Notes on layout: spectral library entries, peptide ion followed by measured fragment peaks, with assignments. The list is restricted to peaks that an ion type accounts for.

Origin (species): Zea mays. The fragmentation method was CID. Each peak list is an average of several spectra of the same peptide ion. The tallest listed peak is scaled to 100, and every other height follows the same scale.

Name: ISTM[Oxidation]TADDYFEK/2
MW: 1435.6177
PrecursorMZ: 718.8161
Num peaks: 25
276.15 10 y2
284.15 13 b3-H2O
423.22 32 y3
449.20 9 b4
532.23 13 b5-H2O
550.25 11 b5
559.22 15 y9-H2O²⁺
568.22 26 y9²⁺
586.28 31 y4
586.75 12 y10-CH4SO²⁺
609.74 73 y10-H2O²⁺
618.75 75 y10²⁺
653.26 26 y11-H2O²⁺
662.26 32 y11²⁺
686.81 25 parent-CH4SO²⁺
701.30 39 y5
709.80 52 parent-H2O²⁺
816.33 58 y6
851.34 10 b8
887.36 79 y7
970.40 18 y8-H2O
988.41 100 y8
1135.45 33 y9
1236.49 13 y10
1323.53 24 y11
P(correct): 99%

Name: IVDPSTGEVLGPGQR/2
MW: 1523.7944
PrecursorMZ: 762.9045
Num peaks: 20
328.18 17 b3
457.24 13 y4
512.26 7 b5
514.26 55 y5
571.26 8 internal PSTGEV
599.31 100 y12²⁺
627.35 39 y6
647.81 6 y13-H2O²⁺
656.82 64 y13²⁺
726.41 22 y7
753.89 9 parent-H2O²⁺
799.37 18 b8
855.45 11 y8
898.44 13 b9
912.48 37 y9
1011.52 11 b10
1013.52 20 y10
1100.56 14 y11
1197.60 31 y12
1312.63 22 y13
P(correct): 99%